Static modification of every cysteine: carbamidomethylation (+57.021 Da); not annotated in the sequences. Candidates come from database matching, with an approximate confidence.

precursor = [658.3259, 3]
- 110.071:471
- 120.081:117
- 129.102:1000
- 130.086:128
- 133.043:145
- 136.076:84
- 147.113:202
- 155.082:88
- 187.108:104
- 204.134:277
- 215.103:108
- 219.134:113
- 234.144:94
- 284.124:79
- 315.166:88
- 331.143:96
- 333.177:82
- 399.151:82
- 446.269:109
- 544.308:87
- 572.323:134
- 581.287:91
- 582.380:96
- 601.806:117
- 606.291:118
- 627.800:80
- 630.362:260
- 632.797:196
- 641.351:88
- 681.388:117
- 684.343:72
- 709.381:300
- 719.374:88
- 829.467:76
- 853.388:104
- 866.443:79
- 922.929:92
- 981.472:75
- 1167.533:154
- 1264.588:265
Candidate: KCGILHPGEDFLCLEGK (confidence 50%); else KCGIIHPGEDFLCLEGK (confidence 50%)
These differ only by I and L, which have the same mass.
Explained peaks for the leading candidate: 147.113 is y(1), 204.134 is y(2), 333.177 is y(3), 606.291 is y(5), 719.374 is y(6), 866.443 is y(7), 981.472 is y(8), 1167.533 is y(10), 1264.588 is y(11), 632.797 is y(11)^2, 922.929 is y(16)^2, 572.323 is b(5), 709.381 is b(6), 627.800 is b(11)^2, 684.343 is b(12)^2, 129.102 is y(1)-18, 130.086 is y(1)-17, 187.108 is y(2)-17, 315.166 is y(3)-18, 681.388 is a(6), 155.082 is internal PG, 284.124 is internal PGE, 331.143 is internal CGI, 399.151 is internal PGED, 110.071 is immonium H, 120.081 is immonium F, 133.043 is immonium C(cam)

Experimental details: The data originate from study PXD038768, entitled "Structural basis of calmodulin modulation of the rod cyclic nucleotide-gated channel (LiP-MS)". The biological material was derived from Bos taurus. Sample conditions: material: rod outer segment membranes. The protein sample was treated with trypsin for digestion. Instrument: Orbitrap Exploris 480 (fragmentation by HCD).